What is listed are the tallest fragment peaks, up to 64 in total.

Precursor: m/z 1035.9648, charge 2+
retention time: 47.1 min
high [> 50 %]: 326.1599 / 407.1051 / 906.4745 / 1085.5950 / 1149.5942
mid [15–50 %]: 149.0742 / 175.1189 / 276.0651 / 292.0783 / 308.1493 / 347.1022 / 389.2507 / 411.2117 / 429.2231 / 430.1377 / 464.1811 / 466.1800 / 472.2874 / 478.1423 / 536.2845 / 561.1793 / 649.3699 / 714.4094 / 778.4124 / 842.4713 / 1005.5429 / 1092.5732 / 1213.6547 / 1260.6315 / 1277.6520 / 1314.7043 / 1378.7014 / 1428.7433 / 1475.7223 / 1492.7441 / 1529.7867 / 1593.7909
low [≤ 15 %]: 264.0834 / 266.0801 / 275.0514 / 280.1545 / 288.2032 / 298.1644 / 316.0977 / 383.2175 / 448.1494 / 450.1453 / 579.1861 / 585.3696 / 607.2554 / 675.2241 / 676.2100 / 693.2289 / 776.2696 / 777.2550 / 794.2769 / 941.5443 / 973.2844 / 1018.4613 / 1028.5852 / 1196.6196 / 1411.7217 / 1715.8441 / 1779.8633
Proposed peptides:
1. MC[+58.0055]NATNTQGSVQEIM[+15.9949]TLR (confidence 0.90)
Precursor neutral mass: 2069.915 Da
Assigned peaks: {"y1": 175.1189, "y2": 288.2032, "y3": 389.2507, "y4": 536.2845, "y5": 649.3699, "y6": 778.4124, "y7": 906.4745, "y8": 1005.5429, "y9": 1092.5732, "y10": 1149.5942, "y11": 1277.6520, "y12": 1378.7014, "y13": 1492.7441, "y14": 1593.7909, "b3": 407.1051, "b4": 478.1423, "b5": 579.1861, "b6": 693.2289, "b7": 794.2769, "y4-CH4SO": 472.2874, "y5-CH4SO": 585.3696, "y6-CH4SO": 714.4094, "y7-CH4SO": 842.4713, "y8-CH4SO": 941.5443, "y10-CH4SO": 1085.5950, "y11-CH4SO": 1213.6547, "y11-NH3": 1260.6315, "y12-CH4SO": 1314.7043, "y13-CH4SO": 1428.7433, "y13-NH3": 1475.7223, "y14-CH4SO": 1529.7867, "b2-H2O": 275.0514, "b5-H2O": 561.1793, "b6-H2O": 675.2241, "b6-NH3": 676.2100, "b7-H2O": 776.2696, "b7-NH3": 777.2550, "a4": 450.1453, "internal C[+58.0055]N": 276.0651, "internal C[+58.0055]NA": 347.1022, "internal C[+58.0055]NAT": 448.1494}

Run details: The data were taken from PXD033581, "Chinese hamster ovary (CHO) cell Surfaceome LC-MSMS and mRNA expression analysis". Organism of origin: Cricetulus griseus. Experimental condition: strain: CHO cells; material: cells; extract: cell surface capture N-glycopeptides (biotin hydrazide, streptavidin, PNGaseF release). Proteins were digested with trypsin. Which instrument? Q Exactive HF-X.